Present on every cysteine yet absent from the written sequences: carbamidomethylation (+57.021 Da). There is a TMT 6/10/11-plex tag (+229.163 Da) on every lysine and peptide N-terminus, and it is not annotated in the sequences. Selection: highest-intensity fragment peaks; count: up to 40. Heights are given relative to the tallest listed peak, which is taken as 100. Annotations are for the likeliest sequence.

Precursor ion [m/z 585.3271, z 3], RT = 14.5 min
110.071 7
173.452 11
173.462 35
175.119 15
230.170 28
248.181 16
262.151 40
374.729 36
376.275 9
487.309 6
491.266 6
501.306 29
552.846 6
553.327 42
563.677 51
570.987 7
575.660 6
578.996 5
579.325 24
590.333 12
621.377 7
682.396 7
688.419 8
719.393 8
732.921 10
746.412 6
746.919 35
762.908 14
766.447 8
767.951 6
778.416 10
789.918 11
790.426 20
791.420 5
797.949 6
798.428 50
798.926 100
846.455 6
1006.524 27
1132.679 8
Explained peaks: 175.119 -> y1+ +R, 262.151 -> y2+ +S, 374.729 -> y4++ +KE, 719.393 -> y11++, 491.266 -> b3+ +SSS, 590.333 -> b4+ +V, 778.416 -> b6+ +TS, 1006.524 -> b8+ +ID, 682.396 -> b9++ +K, 746.919 -> b10++ +E, 790.426 -> b11++ +S, 846.455 -> y5-NH3+, 579.325 -> parent-H2O+++, 230.170 -> intact tag
Candidates: {"SSSVTSIDKESR": "99%"}
Chemical formula: C67[13C]8H130N18[15N]2O27 | Explained intensity: 37% | Bond coverage: 8 of 11 | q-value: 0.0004 | Protein match: Syntaxin-binding protein 5 (STXBP5, Q5T5C0) | Measured neutral mass: 1752.959 Da

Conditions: Source species: Homo sapiens. The sample: material: sperm from semen; clinical group: normal. The sample was digested using trypsin. Note that the data were acquired on Orbitrap Fusion with HCD fragmentation.